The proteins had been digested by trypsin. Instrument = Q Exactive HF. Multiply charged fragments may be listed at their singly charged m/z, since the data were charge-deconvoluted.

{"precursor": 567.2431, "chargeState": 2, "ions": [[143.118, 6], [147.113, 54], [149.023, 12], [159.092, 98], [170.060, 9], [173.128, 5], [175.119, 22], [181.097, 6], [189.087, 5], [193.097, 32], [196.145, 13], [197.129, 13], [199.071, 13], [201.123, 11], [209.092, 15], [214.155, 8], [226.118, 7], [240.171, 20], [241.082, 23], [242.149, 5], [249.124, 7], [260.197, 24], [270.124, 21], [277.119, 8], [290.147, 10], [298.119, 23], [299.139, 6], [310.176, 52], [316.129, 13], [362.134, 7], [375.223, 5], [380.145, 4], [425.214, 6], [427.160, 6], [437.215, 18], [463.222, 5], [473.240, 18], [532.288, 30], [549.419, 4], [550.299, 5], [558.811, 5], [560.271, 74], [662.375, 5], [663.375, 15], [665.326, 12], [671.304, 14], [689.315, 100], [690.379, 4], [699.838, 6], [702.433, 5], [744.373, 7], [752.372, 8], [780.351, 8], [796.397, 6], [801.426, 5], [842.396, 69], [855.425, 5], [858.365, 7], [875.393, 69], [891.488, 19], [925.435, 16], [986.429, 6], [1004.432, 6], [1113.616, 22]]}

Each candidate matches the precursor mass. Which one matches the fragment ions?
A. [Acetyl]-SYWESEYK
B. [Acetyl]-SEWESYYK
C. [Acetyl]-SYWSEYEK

[Acetyl]-SEWESYYK, option B. Matching b and y ions: 3 for A, 7 for B and 2 for C.

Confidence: confident, 99%
Interpreted peaks: 147.11: y1+ | 310.18: y2+ | 473.24: y3+ | 560.27: y4+ | 689.32: y5+ | 875.39: y6+ | 1004.43: y7+ | 671.30: y5-H2O+ | 858.37: y6-NH3+ | 986.43: y7-H2O+ | 241.08: b2-H2O+ | 427.16: b3-H2O+ | 298.12: EW-H2O internal | 316.13: EW internal | 362.13: ESY-H2O internal | 380.15: ESY internal | 159.09: imm W